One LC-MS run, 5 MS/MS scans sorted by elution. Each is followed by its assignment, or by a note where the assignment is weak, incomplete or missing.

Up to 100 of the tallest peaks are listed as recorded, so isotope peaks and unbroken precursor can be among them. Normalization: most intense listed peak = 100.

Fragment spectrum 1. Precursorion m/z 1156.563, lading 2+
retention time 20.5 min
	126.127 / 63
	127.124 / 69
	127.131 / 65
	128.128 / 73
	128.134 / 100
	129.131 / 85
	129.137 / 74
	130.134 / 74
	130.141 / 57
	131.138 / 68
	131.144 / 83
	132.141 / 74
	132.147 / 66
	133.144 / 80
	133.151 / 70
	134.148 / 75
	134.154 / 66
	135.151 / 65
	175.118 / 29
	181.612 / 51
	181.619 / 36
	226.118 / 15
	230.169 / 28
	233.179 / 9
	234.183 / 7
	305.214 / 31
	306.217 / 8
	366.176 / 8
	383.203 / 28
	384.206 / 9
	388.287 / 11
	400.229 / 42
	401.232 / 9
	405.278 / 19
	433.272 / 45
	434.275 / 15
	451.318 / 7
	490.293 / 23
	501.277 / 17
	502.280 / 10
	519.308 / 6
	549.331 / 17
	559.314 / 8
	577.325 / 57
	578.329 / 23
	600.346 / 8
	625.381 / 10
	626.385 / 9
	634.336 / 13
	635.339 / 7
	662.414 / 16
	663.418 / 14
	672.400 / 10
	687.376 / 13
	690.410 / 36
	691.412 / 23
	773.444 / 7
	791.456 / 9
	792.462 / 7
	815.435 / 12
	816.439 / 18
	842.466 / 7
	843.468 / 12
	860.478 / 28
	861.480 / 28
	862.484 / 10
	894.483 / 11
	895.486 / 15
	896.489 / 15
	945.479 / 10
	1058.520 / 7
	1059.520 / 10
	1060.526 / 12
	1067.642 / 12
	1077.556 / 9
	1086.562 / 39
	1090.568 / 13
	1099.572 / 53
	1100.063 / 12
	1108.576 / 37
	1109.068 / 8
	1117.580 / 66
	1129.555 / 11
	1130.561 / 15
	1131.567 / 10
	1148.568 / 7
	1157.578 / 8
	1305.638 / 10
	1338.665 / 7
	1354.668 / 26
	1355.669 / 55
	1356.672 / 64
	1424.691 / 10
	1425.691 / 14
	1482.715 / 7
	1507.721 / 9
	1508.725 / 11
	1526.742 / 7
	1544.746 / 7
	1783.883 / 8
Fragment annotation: 126.127 (reporter), 127.124 (reporter), 127.131 (reporter), 128.128 (reporter), 128.134 (reporter), 129.131 (reporter), 129.137 (reporter), 130.134 (reporter), 130.141 (reporter), 131.138 (reporter), 131.144 (reporter), 132.141 (reporter), 132.147 (reporter), 133.144 (reporter), 133.151 (reporter), 134.148 (reporter), 134.154 (reporter), 135.151 (reporter), 175.118 (y1), 305.214 (cleaved tag), 306.217 (cleaved tag isotope), 383.203 (y3-NH3), 384.206 (y3-NH3 isotope), 400.229 (y3), 401.232 (y3 isotope), 405.278 (a1), 433.272 (b1), 434.275 (b1 isotope), 490.293 (b2), 501.277 (y4), 502.280 (y4 isotope), 549.331 (a3), 559.314 (b3-H2O), 577.325 (b3), 578.329 (b3 isotope), 600.346 (y5), 662.414 (a4), 663.418 (a4 isotope), 672.400 (b4-H2O), 687.376 (y6), 690.410 (b4), 691.412 (b4 isotope), 773.444 (b5-H2O), 791.456 (b5), 792.462 (b5 isotope), 815.435 (y7), 860.478 (b6-H3PO4), 861.480 (b6-H3PO4 isotope), 862.484 (b6-H3PO4 2nd isotope), 1058.520 (y9), 1129.555 (y10), 1130.561 (y10 isotope), 1131.567 (y10 2nd isotope), 1354.668 (y12)
ID: (tmtpro)-QGSITS(ph)PQANEQSVTPQR
Estimated confidence: very high, 99%
Intensity explained: 71%

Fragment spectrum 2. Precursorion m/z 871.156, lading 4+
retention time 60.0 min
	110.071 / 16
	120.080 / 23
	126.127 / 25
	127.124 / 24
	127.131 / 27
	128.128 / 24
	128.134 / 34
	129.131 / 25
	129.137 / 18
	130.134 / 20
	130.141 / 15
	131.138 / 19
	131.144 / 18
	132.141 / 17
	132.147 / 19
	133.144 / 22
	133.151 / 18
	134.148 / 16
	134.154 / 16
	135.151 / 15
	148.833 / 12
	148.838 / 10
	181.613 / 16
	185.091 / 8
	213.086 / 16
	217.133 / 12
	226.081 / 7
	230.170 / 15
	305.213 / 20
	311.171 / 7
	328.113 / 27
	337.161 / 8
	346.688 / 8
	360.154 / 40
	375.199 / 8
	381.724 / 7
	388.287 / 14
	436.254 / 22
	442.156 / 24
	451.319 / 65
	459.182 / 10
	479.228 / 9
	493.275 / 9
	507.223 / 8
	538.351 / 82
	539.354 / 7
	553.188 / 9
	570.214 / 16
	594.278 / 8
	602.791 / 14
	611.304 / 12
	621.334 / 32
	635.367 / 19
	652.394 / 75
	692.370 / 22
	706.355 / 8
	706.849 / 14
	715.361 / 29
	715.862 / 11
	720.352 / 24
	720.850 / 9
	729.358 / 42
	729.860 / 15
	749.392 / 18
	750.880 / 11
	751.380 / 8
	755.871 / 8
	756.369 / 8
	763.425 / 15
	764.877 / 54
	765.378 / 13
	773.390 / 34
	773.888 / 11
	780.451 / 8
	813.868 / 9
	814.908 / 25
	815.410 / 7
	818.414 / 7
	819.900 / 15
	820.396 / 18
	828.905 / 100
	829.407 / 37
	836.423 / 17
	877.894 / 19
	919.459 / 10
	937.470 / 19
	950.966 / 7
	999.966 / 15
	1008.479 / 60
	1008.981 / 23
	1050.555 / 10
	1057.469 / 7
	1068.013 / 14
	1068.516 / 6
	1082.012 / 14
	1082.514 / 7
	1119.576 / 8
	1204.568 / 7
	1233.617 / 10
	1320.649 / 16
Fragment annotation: 110.071 (imm H), 120.080 (imm F), 126.127 (reporter), 127.124 (reporter), 127.131 (reporter), 128.128 (reporter), 128.134 (reporter), 129.131 (reporter), 129.137 (reporter), 130.134 (reporter), 130.141 (reporter), 131.138 (reporter), 131.144 (reporter), 132.141 (reporter), 132.147 (reporter), 133.144 (reporter), 133.151 (reporter), 134.148 (reporter), 134.154 (reporter), 135.151 (reporter), 185.091 (internal-PD-CO), 213.086 (internal-PD), 305.213 (cleaved tag), 328.113 (internal-PDD), 337.161 (internal-HAQ), 360.154 (internal-PFD), 381.724 (y4-H2O(2+)), 436.254 (b1), 442.156 (internal-PDDN), 451.319 (y1), 493.275 (b2), 507.223 (internal-PFDF), 538.351 (y2), 539.354 (y2 isotope), 570.214 (internal-PDDNQ), 602.791 (y8-NH3(2+)), 611.304 (y8(2+)), 621.334 (b3), 635.367 (y3-NH3), 652.394 (y3), 692.370 (b4), 729.358 (b12-H3PO4(2+)), 729.860 (b12-H3PO4(2+) isotope), 749.392 (b5), 763.425 (y4-NH3), 764.877 (b13-H3PO4(2+)), 765.378 (b13-H3PO4(2+) isotope), 780.451 (y4), 813.868 (b13(2+)), 818.414 (b6-H2O), 828.905 (b14-H3PO4(2+)), 829.407 (b14-H3PO4(2+) isotope), 836.423 (b6), 877.894 (b14(2+)), 919.459 (b7-H2O), 937.470 (b7), 950.966 (b16-H3PO4(2+)), 1008.479 (b17-H3PO4(2+)), 1008.981 (b17-H3PO4(2+) isotope), 1050.555 (b8), 1057.469 (b17(2+)), 1082.012 (b18-H3PO4(2+)), 1082.514 (b18-H3PO4(2+) isotope), 1119.576 (b9-H3PO4), 1204.568 (y8-NH3), 1233.617 (b10-H3PO4), 1320.649 (b11-H3PO4)
ID: (tmtpro)-MGQAGSTIS(ph)NSHAQPFDFPDDNQNSK(tmtpro)
Estimated confidence: moderate, 70%
Runners-up: (tmtpro)-MGQAGSTISNS(ph)HAQPFDFPDDNQNSK(tmtpro) (very low, 30%)

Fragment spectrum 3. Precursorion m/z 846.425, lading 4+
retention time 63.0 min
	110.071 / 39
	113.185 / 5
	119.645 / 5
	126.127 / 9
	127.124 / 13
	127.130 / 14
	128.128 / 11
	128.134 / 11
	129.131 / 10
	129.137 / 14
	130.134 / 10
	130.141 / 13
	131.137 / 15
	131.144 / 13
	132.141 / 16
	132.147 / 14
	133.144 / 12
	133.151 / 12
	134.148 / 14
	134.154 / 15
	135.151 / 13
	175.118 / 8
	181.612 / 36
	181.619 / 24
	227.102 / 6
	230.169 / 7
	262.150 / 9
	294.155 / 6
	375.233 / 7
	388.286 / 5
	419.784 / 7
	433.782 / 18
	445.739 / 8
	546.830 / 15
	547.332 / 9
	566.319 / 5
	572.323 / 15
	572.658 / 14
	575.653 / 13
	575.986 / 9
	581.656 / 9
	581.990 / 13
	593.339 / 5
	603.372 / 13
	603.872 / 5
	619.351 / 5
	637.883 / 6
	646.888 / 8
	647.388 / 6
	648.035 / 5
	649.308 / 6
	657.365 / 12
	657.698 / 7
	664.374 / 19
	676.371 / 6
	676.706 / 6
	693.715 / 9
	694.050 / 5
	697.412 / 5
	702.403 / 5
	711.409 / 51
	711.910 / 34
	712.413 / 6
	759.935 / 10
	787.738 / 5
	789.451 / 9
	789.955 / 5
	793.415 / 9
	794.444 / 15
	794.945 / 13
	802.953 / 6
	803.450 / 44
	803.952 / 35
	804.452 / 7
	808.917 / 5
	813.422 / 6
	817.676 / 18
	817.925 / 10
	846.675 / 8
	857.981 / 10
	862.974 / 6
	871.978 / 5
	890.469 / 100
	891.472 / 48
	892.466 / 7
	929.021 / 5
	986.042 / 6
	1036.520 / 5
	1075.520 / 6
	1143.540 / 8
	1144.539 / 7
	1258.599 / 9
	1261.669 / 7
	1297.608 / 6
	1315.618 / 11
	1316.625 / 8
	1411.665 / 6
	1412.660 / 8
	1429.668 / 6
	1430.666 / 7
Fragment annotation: 110.071 (imm H), 126.127 (reporter), 127.124 (reporter), 127.130 (reporter), 128.128 (reporter), 128.134 (reporter), 129.131 (reporter), 129.137 (reporter), 130.134 (reporter), 130.141 (reporter), 131.137 (reporter), 131.144 (reporter), 132.141 (reporter), 132.147 (reporter), 133.144 (reporter), 133.151 (reporter), 134.148 (reporter), 134.154 (reporter), 135.151 (reporter), 175.118 (y1), 227.102 (internal-PE), 262.150 (y2), 375.233 (y3), 433.782 (b2(2+)), 445.739 (y8(2+)), 546.830 (b4(2+)), 547.332 (b4(2+) isotope), 581.656 (b10(3+)), 581.990 (b10(3+) isotope), 593.339 (y5), 603.372 (b5(2+)), 603.872 (b5(2+) isotope), 619.351 (b11(3+)), 637.883 (b6-H2O(2+)), 646.888 (b6(2+)), 647.388 (b6(2+) isotope), 657.365 (b12(3+)), 657.698 (b12(3+) isotope), 664.374 (y6), 676.371 (b13(3+)), 676.706 (b13(3+) isotope), 702.403 (b7-H2O(2+)), 711.409 (b7(2+)), 711.910 (b7(2+) isotope), 712.413 (b7(2+) 2nd isotope), 759.935 (b8(2+)), 793.415 (y7), 794.444 (b9-H2O(2+)), 794.945 (b9-H2O(2+) isotope), 803.450 (b9(2+)), 803.952 (b9(2+) isotope), 804.452 (b9(2+) 2nd isotope), 862.974 (b10-H2O(2+)), 871.978 (b10(2+)), 890.469 (y8), 891.472 (y8 isotope), 1258.599 (y12-H3PO4), 1315.618 (y13-H3PO4), 1316.625 (y13-H3PO4 isotope), 1429.668 (y14-H3PO4), 1430.666 (y14-H3PO4 isotope)
ID: (tmtpro)-EK(tmtpro)PELSEPSHLNGPSS(ph)DPEAAFLSR
Estimated confidence: low, 50%
Runners-up: (tmtpro)-EK(tmtpro)PELSEPSHLNGPS(ph)SDPEAAFLSR (low, 45%)

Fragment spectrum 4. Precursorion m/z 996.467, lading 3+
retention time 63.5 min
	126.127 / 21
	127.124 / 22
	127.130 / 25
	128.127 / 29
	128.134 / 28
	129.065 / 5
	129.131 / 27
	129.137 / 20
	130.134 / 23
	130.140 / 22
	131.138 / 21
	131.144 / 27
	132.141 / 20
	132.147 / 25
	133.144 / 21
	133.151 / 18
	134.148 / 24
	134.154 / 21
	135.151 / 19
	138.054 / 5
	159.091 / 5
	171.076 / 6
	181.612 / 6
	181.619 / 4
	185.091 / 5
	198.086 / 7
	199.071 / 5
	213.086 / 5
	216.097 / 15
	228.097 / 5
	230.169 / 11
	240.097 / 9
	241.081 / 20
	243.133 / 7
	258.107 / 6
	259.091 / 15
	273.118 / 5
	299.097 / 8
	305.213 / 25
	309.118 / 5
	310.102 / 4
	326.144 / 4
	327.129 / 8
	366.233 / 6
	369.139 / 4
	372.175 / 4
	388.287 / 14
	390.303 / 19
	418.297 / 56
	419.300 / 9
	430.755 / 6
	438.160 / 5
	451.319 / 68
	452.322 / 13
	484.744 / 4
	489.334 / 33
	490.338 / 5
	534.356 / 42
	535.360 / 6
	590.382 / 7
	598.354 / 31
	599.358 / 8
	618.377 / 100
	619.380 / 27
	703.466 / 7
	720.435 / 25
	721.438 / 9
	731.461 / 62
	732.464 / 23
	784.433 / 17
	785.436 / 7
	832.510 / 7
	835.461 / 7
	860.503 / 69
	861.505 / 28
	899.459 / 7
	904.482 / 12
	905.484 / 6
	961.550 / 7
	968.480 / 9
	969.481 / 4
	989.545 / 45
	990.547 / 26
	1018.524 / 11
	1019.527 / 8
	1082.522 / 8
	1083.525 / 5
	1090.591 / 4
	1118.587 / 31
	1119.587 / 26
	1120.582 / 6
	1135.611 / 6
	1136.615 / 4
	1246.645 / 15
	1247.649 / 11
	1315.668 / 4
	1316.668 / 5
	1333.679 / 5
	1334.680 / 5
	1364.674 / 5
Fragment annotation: 126.127 (reporter), 127.124 (reporter), 127.130 (reporter), 128.127 (reporter), 128.134 (reporter), 129.131 (reporter), 129.137 (reporter), 130.134 (reporter), 130.140 (reporter), 131.138 (reporter), 131.144 (reporter), 132.141 (reporter), 132.147 (reporter), 133.144 (reporter), 133.151 (reporter), 134.148 (reporter), 134.154 (reporter), 135.151 (reporter), 159.091 (imm W), 198.086 (internal-QS-H2O), 216.097 (internal-QS), 240.097 (internal-EQ-H2O), 241.081 (internal-EE-H2O), 243.133 (internal-EL), 258.107 (internal-EQ), 259.091 (internal-EE), 273.118 (internal-SQG), 305.213 (cleaved tag), 372.175 (internal-ELE), 390.303 (a1), 418.297 (b1), 419.300 (b1 isotope), 451.319 (y1), 452.322 (y1 isotope), 484.744 (y5-H3PO4(2+)), 489.334 (b2), 490.338 (b2 isotope), 534.356 (y2-CH4SO), 535.360 (y2-CH4SO isotope), 590.382 (a3), 598.354 (y2), 599.358 (y2 isotope), 618.377 (b3), 619.380 (b3 isotope), 703.466 (a4), 720.435 (y3-CH4SO), 721.438 (y3-CH4SO isotope), 731.461 (b4), 732.464 (b4 isotope), 784.433 (y3), 785.436 (y3 isotope), 832.510 (a5), 835.461 (y4-CH4SO), 860.503 (b5), 861.505 (b5 isotope), 899.459 (y4), 961.550 (a6), 968.480 (y5-H3PO4), 969.481 (y5-H3PO4 isotope), 989.545 (b6), 990.547 (b6 isotope), 1082.522 (y6-H3PO4), 1083.525 (y6-H3PO4 isotope), 1090.591 (a7), 1118.587 (b7), 1119.587 (b7 isotope), 1120.582 (b7 2nd isotope), 1246.645 (b8), 1247.649 (b8 isotope), 1315.668 (b9-H2O), 1316.668 (b9-H2O isotope), 1333.679 (b9), 1334.680 (b9 isotope)
ID: (tmtpro)-IAELEEEQSQGSTTNS(ph)DWM(ox)K(tmtpro)
Estimated confidence: very high, 99%
Intensity explained: 89%

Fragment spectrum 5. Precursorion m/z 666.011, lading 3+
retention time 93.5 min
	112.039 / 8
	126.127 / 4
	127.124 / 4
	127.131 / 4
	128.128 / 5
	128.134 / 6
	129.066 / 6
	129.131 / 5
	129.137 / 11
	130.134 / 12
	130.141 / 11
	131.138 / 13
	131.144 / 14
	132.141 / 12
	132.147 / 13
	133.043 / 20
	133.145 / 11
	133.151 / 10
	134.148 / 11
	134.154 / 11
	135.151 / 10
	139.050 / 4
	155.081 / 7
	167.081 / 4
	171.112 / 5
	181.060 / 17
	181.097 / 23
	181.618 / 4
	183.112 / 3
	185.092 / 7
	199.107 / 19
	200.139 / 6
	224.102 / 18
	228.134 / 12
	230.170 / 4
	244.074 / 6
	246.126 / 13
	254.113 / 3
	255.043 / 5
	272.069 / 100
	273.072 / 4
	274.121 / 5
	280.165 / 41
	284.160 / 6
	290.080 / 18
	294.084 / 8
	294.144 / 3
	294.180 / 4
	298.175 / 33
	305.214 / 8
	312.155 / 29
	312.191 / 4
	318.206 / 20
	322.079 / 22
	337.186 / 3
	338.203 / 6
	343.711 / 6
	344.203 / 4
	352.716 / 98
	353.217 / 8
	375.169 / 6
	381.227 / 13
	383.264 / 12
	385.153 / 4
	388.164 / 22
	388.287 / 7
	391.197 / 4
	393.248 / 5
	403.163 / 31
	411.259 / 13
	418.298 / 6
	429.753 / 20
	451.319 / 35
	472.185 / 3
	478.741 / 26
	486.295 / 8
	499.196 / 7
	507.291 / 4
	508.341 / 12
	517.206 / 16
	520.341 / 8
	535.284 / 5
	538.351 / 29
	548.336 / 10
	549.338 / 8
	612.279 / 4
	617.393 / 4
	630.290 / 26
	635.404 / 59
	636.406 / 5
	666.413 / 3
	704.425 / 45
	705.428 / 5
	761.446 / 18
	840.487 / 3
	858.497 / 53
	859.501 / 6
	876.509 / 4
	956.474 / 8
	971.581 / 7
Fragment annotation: 126.127 (reporter), 127.124 (reporter), 127.131 (reporter), 128.128 (reporter), 128.134 (reporter), 129.131 (reporter), 129.137 (reporter), 130.134 (reporter), 130.141 (reporter), 131.138 (reporter), 131.144 (reporter), 132.141 (reporter), 132.147 (reporter), 133.043 (imm C(cam)), 133.145 (reporter), 133.151 (reporter), 134.148 (reporter), 134.154 (reporter), 135.151 (reporter), 155.081 (internal-PG), 167.081 (internal-PS-H2O), 171.112 (internal-PT-CO), 181.097 (internal-PT-H2O), 185.092 (internal-PS), 199.107 (internal-PT), 200.139 (internal-IN-CO), 228.134 (internal-IN), 246.126 (internal-C(cam)I-CO), 272.069 (b2-H2O), 273.072 (b2-H2O isotope), 274.121 (internal-C(cam)I), 280.165 (internal-PTV-H2O), 290.080 (b2), 294.180 (internal-LPT-H2O), 298.175 (internal-PTV), 305.214 (cleaved tag), 312.191 (internal-LPT), 318.206 (y3(2+)), 322.079 (internal-PGS(ph)), 352.716 (y4-H3PO4(2+)), 353.217 (y4-H3PO4(2+) isotope), 375.169 (a3), 381.227 (y5-H3PO4(2+)), 385.153 (b3-H2O), 388.164 (internal-C(cam)IN), 403.163 (b3), 411.259 (internal-LPTV), 429.753 (y6-H3PO4(2+)), 451.319 (y1), 478.741 (y6(2+)), 486.295 (y7-H3PO4(2+)), 499.196 (b4-H2O), 517.206 (b4), 520.341 (y2-H2O), 535.284 (y7(2+)), 538.351 (y2), 612.279 (b5-H2O), 617.393 (y3-H2O), 630.290 (b5), 635.404 (y3), 636.406 (y3 isotope), 704.425 (y4-H3PO4), 705.428 (y4-H3PO4 isotope), 761.446 (y5-H3PO4), 858.497 (y6-H3PO4), 859.501 (y6-H3PO4 isotope), 956.474 (y6), 971.581 (y7-H3PO4)
ID: (ac)-SC(cam)INLPTVLPGS(ph)PSK(tmtpro)
Estimated confidence: very high, 99%
Intensity explained: 83%

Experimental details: Derived from Homo sapiens. Sample details: strain: RPE1; material: cells; tmt mix: wild type and Cdh1 mutant, barasertib and untreated. The protease here was trypsin. Fragmentation: HCD; instrument: Orbitrap Eclipse.